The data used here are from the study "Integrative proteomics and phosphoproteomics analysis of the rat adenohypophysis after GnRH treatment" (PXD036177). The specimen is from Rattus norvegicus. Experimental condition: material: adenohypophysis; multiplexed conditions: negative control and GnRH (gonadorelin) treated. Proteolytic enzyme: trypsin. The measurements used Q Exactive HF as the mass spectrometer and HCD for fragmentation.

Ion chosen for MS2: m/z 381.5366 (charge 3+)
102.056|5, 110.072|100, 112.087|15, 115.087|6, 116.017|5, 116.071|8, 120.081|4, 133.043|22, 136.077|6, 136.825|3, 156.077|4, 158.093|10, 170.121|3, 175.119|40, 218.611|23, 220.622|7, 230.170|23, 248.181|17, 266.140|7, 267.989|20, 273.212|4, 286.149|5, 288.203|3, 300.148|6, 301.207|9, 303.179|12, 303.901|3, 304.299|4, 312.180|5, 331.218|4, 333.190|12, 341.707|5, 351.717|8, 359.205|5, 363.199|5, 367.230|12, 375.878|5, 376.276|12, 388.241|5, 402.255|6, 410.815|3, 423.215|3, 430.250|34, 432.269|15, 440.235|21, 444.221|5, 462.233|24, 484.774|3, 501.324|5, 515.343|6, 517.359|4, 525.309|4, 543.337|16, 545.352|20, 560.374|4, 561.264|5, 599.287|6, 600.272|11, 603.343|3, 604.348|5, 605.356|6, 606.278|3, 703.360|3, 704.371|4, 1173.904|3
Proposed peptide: [TMT6plex]-AELC[Carbamidomethyl]HQR
Probability correct: 0.99
Monoisotopic mass: 1141.5865 Da; Share of listed intensity explained: 52%; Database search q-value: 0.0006; Observed mass: 1141.588 Da
Assignments: 175.119 y1 +R | 303.179 y2 +Q | 440.235 y3 +H | 220.622 y3^2 | 600.272 y4 +C[Carbamidomethyl] | 301.207 b1 +[TMT6plex]-A | 430.250 b2 +E | 543.337 b3 +L | 703.360 b4 +C[Carbamidomethyl] | 158.093 y1-NH3 | 286.149 y2-NH3 | 423.215 y3-NH3 | 273.212 a1 | 402.255 a2 | 515.343 a3 | 102.056 imm E | 110.072 imm H | 112.087 imm R-NH3 | 133.043 imm C(cam) | 230.170 intact tag
Probable co-eluting peptide: [TMT6plex]-TTLHETGR (3+), giving 333.190 y3 | 432.269 b2 | 462.233 y4 | 545.352 b3 | 599.287 y5